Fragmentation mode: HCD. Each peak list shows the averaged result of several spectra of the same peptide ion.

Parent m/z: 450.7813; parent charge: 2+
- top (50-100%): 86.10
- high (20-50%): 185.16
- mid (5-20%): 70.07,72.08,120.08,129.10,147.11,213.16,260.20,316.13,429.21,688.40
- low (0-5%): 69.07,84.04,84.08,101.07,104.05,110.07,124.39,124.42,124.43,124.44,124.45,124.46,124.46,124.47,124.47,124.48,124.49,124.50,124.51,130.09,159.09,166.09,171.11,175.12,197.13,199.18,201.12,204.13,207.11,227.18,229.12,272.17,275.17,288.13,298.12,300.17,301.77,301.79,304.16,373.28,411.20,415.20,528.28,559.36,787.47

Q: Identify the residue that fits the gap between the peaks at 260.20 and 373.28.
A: Gap of 113.08 observed, consistent with residue mass 113.08 for leucine or isoleucine (L/I).

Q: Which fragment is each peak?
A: y1 +K 147.11, y2 +L 260.20, y3 +L 373.28, y4 +W 559.36, y5 +E 688.40, y6 +V 787.47, b2 +IV 213.16, b4 +EW 528.28, y1-H2O 129.10, y1-NH3 130.09, a2 185.16, internal LL-CO 199.18, internal VE-CO 201.12, internal LL 227.18, internal VE 229.12, internal WL-CO 272.17, internal EW-CO 288.13, internal EW-H2O 298.12, internal WL 300.17, internal EW 316.13, internal EWL-H2O 411.20, internal VEW 415.20, internal EWL 429.21, imm V 72.08, imm E-H2O 84.04, imm K-NH3 84.08, imm L/I 86.10, imm W 159.09

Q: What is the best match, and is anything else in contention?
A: IVEWLLK, very strong, 99%

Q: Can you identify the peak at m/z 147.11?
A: At m/z 147.11 the ion is y1, which denotes the last residue (K), charge 1+.